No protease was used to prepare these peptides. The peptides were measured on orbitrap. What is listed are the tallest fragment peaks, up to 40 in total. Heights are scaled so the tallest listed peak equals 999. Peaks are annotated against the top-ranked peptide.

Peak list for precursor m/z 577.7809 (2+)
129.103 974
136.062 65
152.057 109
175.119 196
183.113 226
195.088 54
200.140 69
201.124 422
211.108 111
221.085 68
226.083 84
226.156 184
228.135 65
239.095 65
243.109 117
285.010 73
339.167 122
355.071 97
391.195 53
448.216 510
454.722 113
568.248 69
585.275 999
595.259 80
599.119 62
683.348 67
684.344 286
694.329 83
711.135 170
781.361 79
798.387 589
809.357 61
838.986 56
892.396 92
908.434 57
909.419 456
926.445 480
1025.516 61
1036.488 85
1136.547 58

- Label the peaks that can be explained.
  175.119  y1
195.088  int HG
200.140  int VQ-CO
201.124  a2
211.108  b2-H2O
228.135  int VQ
243.109  int QN
339.167  b3-H2O
391.195  y3
448.216  y4
454.722  y8-H2O++
568.248  y5-NH3
585.275  y5
684.344  y6
781.361  y7-NH3
798.387  y7
908.434  y8-H2O
909.419  y8-NH3
926.445  y8
1025.516  y9

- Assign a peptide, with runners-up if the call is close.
  EVQNVHGSER, 99%

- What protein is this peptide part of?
  Sialoadhesin (SIGLEC1, Q9BZZ2), residues 391 to 400.

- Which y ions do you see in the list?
  y1, y3, y4, y5, y6, y7, y8 and y9.

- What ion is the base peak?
  m/z 585.275: y5, the last 5 residues (HGSER), charge 1+.